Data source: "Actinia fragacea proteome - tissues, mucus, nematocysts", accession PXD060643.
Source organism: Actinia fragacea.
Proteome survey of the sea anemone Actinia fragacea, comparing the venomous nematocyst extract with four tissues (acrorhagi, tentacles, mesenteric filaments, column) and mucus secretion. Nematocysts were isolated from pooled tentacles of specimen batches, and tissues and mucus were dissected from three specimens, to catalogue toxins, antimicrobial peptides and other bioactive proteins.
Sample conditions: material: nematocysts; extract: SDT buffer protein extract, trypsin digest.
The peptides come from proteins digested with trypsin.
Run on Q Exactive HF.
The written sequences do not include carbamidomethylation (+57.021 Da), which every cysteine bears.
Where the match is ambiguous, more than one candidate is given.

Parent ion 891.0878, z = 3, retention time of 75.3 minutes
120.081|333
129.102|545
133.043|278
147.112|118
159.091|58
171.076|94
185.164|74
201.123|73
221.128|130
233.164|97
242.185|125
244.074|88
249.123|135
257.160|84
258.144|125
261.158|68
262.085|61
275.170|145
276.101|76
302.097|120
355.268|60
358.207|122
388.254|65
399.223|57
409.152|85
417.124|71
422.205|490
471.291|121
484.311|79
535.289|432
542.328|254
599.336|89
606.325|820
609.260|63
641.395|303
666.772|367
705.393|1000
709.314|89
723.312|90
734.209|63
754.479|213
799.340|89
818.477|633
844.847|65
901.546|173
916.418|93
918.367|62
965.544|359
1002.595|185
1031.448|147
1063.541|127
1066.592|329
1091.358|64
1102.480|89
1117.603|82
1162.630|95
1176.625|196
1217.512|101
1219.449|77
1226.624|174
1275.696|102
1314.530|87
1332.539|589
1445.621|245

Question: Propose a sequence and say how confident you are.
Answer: IKLEDSDDDADDLCTFIVALM[+15.9949]QK - high, 99%

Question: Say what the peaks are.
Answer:
ion	m/z
y1	147.112
y2	275.170
y3	422.205
y4	535.289
y5	606.325
y6	705.393
y7	818.477
y8	965.544
y9	1066.592
y10	1226.624
b2	242.185
b3	355.268
b4	484.311
b5	599.336
b8	916.418
b9	1031.448
b10	1102.480
b11	1217.512
b11++	609.260
b12	1332.539
b12++	666.772
b13	1445.621
b13++	723.312
y1-H2O	129.102
y2-H2O	257.160
y2-NH3	258.144
y3-CH4SO	358.207
y4-CH4SO	471.291
y5-CH4SO	542.328
y6-CH4SO	641.395
y7-CH4SO	754.479
y8-CH4SO	901.546
y9-CH4SO	1002.595
y10-CH4SO	1162.630
b12-H2O	1314.530
b15-H2O++	844.847
int. TF-CO	221.128
int. FI-CO	233.164
int. CT-H2O	244.074
int. TF	249.123
int. FI	261.158
int. CT	262.085
int. M[+15.9949]Q	276.101
int. DDA	302.097
int. CTF	409.152
int. DDDA	417.124
imm. F	120.081
imm. C(cam)	133.043

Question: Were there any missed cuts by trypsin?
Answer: 1; cleavage was missed after K2.

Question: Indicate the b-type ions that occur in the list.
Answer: b2, b3, b4, b5, b8, b9, b10, b11, b12 and b13.

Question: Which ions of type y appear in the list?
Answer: y1, y2, y3, y4, y5, y6, y7, y8, y9 and y10.